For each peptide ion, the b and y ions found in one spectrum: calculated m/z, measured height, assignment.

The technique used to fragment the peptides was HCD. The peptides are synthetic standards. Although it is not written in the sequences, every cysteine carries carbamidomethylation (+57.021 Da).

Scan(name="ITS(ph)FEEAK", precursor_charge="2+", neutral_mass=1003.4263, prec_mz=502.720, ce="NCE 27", mzs=np.array([147.113,215.139,218.150,347.193,446.178,476.235,623.304,790.302,891.350]), intensities=np.array([66.0,78.0,42.0,9.0,40.0,24.0,33.0,100.0,99.0]), assignment=["y1","b2","y2","y3","y7^2","y4","y5","y6","y7"])

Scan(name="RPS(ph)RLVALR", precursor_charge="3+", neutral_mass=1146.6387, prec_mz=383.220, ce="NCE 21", mzs=np.array([175.119,229.658,254.161,288.203,289.134,345.676,359.240,364.250,395.210,430.729,447.750,458.309,571.393,690.345]), intensities=np.array([27.0,3.0,100.0,7.0,37.0,47.0,78.0,51.0,38.0,18.0,55.0,53.0,31.0,2.0]), assignment=["y1","y4^2","b2","y2","b4^2","b5^2","y3","y6^2","b6^2","b7^2","y7^2","y4","y5","b5"])

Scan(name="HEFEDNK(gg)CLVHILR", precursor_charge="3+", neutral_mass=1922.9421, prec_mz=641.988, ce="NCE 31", mzs=np.array([175.119,267.109,269.677,288.203,401.287,455.768,507.717,538.346,543.220,576.837,633.859,637.414,658.247,691.372,750.498,755.893,762.338,772.290,829.428,893.949,910.529,1386.611]), intensities=np.array([37.0,84.0,22.0,26.0,34.0,9.0,16.0,100.0,13.0,13.0,11.0,70.0,19.0,8.0,47.0,11.0,15.0,21.0,47.0,21.0,64.0,7.0]), assignment=["y1","b2","y4^2","y2","y3","y7^2","b7^2","y4","b4","y8^2","y9^2","y5","b5","y10^2","y6","y11^2","b11^2","b6","y12^2","y13^2","y7","b10"])

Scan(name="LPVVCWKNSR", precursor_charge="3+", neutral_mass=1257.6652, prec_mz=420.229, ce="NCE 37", mzs=np.array([175.119,211.144,262.151,345.688,376.194,425.703,475.237,504.289,524.771,573.298,690.368,850.399,949.467,1048.536]), intensities=np.array([26.0,6.0,15.0,6.0,54.0,62.0,35.0,57.0,15.0,1.0,79.0,100.0,51.0,10.0]), assignment=["y1","b2","y2","y5^2","y3","y6^2","y7^2","y4","y8^2","y9^2","y5","y6","y7","y8"])

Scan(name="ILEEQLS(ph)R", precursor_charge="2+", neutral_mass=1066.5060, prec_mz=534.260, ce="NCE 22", mzs=np.array([175.119,227.175,342.117,356.218,421.176,455.201,477.718,583.260,613.319,712.303,841.345,954.429]), intensities=np.array([3.0,100.0,8.0,19.0,7.0,5.0,16.0,6.0,6.0,21.0,99.0,28.0]), assignment=["y1","b2","y2","b3","y6^2","y3","y7^2","y4","b5","y5","y6","y7"])

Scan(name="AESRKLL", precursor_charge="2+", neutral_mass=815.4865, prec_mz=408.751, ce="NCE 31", mzs=np.array([132.102,201.087,245.186,286.661,288.119,308.711,343.203,373.232,373.281,444.220,529.382,572.315,616.414,685.399,745.457]), intensities=np.array([25.0,27.0,8.0,2.0,2.0,17.0,48.0,19.0,3.0,6.0,4.0,56.0,100.0,21.0,39.0]), assignment=["y1","b2","y2","b5^2","b3","y5^2","b6^2","y6^2","y3","b4","y4","b5","y5","b6","y6"])

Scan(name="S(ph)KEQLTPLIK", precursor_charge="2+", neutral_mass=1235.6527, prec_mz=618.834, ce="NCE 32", mzs=np.array([147.113,260.197,373.281,425.143,470.334,535.334,571.381,684.465,812.524,941.567]), intensities=np.array([71.0,44.0,5.0,4.0,90.0,14.0,38.0,31.0,100.0,93.0]), assignment=["y1","y2","y3","b3","y4","y9^2","y5","y6","y7","y8"])